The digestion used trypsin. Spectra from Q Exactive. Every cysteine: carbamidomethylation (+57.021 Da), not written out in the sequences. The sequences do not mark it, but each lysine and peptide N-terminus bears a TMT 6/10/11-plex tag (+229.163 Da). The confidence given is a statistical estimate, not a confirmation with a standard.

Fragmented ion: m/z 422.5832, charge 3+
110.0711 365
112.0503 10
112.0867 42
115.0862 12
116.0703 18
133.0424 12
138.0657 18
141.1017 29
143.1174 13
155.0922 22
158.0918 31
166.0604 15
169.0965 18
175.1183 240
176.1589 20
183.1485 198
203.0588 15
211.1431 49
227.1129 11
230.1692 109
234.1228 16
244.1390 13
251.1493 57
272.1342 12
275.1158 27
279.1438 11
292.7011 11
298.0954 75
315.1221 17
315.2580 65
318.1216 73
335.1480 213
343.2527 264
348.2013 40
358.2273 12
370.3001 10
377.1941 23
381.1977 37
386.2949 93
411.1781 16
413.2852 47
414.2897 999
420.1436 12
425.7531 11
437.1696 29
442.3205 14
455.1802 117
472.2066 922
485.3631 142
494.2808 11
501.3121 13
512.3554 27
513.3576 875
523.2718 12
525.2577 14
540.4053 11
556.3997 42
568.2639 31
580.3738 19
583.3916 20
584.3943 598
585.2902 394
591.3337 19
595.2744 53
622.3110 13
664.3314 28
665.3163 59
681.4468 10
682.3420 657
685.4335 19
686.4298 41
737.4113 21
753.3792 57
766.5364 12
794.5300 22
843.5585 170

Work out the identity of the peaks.
110.0711 is Imm-H | 112.0867 is Imm-R-NH3 | 133.0424 is Imm-C(cam) | 141.1017 is AP-CO internal | 158.0918 is y1-NH3 | 169.0965 is AP internal | 175.1183 is y1 | 183.1485 is PL-CO internal | 211.1431 is PL internal | 230.1692 is intact tag | 251.1493 is LH internal | 298.0954 is HC internal | 315.2580 is a1 | 318.1216 is y2-NH3 | 335.1480 is y2 | 343.2527 is b1 | 348.2013 is PLH internal | 377.1941 is y6^2 | 386.2949 is a2 | 411.1781 is LHC internal | 414.2897 is b2 | 455.1802 is y3-NH3 | 472.2066 is y3 | 485.3631 is a3 | 513.3576 is b3 | 556.3997 is a4 | 568.2639 is y4-NH3 | 584.3943 is b4 | 585.2902 is y4 | 665.3163 is y5-NH3 | 681.4468 is b5 | 682.3420 is y5 | 753.3792 is y6 | 766.5364 is a6 | 794.5300 is b6

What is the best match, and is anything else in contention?
LAVAPLHCR
Confidence: 99%
Close rivals: nothing close

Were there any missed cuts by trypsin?
No missed sites.